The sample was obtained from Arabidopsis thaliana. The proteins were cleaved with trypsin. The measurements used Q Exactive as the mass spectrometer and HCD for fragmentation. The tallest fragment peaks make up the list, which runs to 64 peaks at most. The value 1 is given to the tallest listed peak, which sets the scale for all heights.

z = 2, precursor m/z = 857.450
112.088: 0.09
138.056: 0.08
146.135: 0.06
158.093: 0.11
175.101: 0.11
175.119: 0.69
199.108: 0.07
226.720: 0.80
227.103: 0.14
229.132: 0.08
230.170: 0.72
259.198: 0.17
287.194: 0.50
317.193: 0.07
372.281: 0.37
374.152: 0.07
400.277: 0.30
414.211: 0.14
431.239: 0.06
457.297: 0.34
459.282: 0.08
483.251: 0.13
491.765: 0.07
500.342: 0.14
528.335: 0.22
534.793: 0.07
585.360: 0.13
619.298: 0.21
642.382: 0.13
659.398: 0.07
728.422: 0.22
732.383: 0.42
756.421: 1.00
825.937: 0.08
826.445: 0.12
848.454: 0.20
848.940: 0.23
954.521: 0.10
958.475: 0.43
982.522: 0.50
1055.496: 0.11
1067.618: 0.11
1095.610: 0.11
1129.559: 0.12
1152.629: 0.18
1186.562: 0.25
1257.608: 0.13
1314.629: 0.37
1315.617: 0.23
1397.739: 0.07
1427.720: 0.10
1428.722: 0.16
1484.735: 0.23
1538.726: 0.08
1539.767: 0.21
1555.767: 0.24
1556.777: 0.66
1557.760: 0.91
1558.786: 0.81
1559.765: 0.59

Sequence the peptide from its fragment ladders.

Charge 2+ and m/z 857.450 put the neutral mass of the precursor at 1712.885 Da.

Starting from water plus a proton (19.018), the y series reads from the C-terminus:
y1 175.119: +156.101 = R
y3 317.193: +142.074 = possibly A + A
y4 431.239: +114.046 = N
y6 619.298: +188.059 = a gap that may be G + M (this step gives no order)
y7 732.383: +113.085 = L/I
y9 958.475: +226.092 = a gap that may be E + P (this step gives no order)
y11 1129.559: +171.084 = a gap that may be G + N (this step gives no order)
y12 1186.562: +57.003 = G
y13 1257.608: +71.046 = A
y14 1314.629: +57.021 = G
y15 1427.720: +113.091 = L/I
Remainder from the last y ion to MH+: 286.17 = G with the terminal +229.16

Series: b; read from: N-terminus; start: a proton (1.007):
b1 287.194: +286.187 = G with the terminal +229.16
b2 400.277: +113.083 = L/I
b3 457.297: +57.020 = G
b4 528.335: +71.038 = A
b5 585.360: +57.025 = G
b6 642.382: +57.022 = G
b7 756.421: +114.039 = N
b9 982.522: +226.101 = a gap that may be E + P (this step gives no order)
b10 1095.610: +113.088 = L/I
b11 1152.629: +57.019 = G
b(n) 1539.767: +387.138 = a gap (residues unknown)
From the final b ion to the whole peptide (MH+ minus water): 156.12 = R

Given the precursor mass, the b ion at 1152.629 and the y ion at 431.239 break bonds that are 131.03 apart: M

From these steps alone: [+229.1629]-GLGAGGN<gap 226.101>LGMN<gap 142.074>R. L stands for leucine or isoleucine, which have the same mass.

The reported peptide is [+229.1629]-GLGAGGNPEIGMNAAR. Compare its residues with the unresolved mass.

The gap of 226.101 is PE, calculated 226.095.
The gap of 142.074 is AA, calculated 142.074.
The whole peptide comes to 1712.883 Da, against 1712.885 measured.

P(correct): 0.90
Peak labels: 175.12 y1, 317.19 y3, 431.24 y4, 619.30 y6, 732.38 y7, 958.48 y9, 1129.56 y11, 1186.56 y12, 1257.61 y13, 1314.63 y14, 1427.72 y15, 287.19 b1, 400.28 b2, 457.30 b3, 528.34 b4, 585.36 b5, 642.38 b6, 756.42 b7, 982.52 b9, 1095.61 b10, 1152.63 b11, 1397.74 b13, 1539.77 b15, 158.09 y1-NH3, 229.13 y2-NH3, 414.21 y4-NH3, 1055.50 y10-NH3, 259.20 a1, 372.28 a2, 500.34 a4, 728.42 a7, 954.52 a9, 1067.62 a10, 848.45 parent-H2O++, 848.94 parent-NH3++, 199.11 int(PE-CO), 227.10 int(PE), 374.15 int(GMNA), 112.09 immonium R-NH3, 230.17 tag ion, 1315.62 y14 isotope, 1428.72 y15 isotope